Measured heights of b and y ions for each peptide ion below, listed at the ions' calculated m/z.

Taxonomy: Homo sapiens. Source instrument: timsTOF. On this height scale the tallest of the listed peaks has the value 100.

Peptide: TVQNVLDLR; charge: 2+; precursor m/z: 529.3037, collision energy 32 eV
288.203 87 y2
403.230 100 y3
516.314 82 y4
542.293 70 b5
615.382 61 y5
729.425 32 y6
857.484 49 y7

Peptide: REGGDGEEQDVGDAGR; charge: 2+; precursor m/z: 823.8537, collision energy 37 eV
303.178 59 y3
418.204 13 y4
515.221 35 b5
572.242 40 b6
574.294 100 y6
701.285 50 b7
817.380 56 y8
830.328 20 b8
958.386 42 b9
1073.413 20 b10
1132.487 15 y11
1344.530 30 b13

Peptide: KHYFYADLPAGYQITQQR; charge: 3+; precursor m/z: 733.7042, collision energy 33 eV
303.178 32 y2
387.217 34 y6++
431.236 36 y3
463.214 59 b7++
468.749 52 y7++
519.756 30 b8++
532.284 100 y4
568.282 74 b9++
581.304 58 y10++
603.801 46 b10++
632.311 55 b11++
637.846 36 y11++
645.368 40 y5
713.843 64 b12++
739.356 29 b5
773.426 36 y6
777.872 68 b13++
810.393 81 b6
834.414 71 b14++
925.420 56 b7
936.490 28 y7
948.968 32 b16++
967.476 16 y16++
993.511 24 y8
1038.504 63 b8
1064.548 33 y9
1135.557 55 b9
1161.601 50 y10
1206.594 33 b10
1263.616 6 b11

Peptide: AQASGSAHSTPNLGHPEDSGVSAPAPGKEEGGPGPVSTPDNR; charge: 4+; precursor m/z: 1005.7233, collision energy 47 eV
289.162 100 y2
501.242 55 y4
602.289 55 y5
689.321 90 y6
708.834 92 b15++
879.396 90 b18++
885.442 51 y8
931.456 76 y19++
951.422 49 b20++
966.974 71 y20++
995.454 57 b11
1039.517 27 y10
1044.473 27 b22++

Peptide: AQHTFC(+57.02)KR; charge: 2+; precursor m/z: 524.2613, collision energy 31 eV
303.214 75 y2
463.245 78 y3
610.313 63 y4
711.361 89 y5
848.420 100 y6
873.404 48 b7

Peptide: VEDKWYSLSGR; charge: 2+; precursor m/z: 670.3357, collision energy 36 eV
319.172 45 y3
344.145 22 b3
432.257 35 y4
472.240 45 b4
519.289 63 y5
658.320 42 b5
682.352 100 y6
821.383 23 b6
868.431 67 y7
908.415 62 b7
996.526 23 y8
1111.553 23 y9

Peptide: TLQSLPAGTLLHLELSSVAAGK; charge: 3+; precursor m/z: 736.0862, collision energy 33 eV
343.198 26 b3
430.230 48 b4
543.314 24 b5
619.341 23 y7
719.917 24 y14++
732.425 33 y8
783.946 33 y16++
832.473 100 y17++
889.015 59 y18++
932.531 11 y19++
974.552 14 y10
996.560 27 y20++
1111.611 4 y11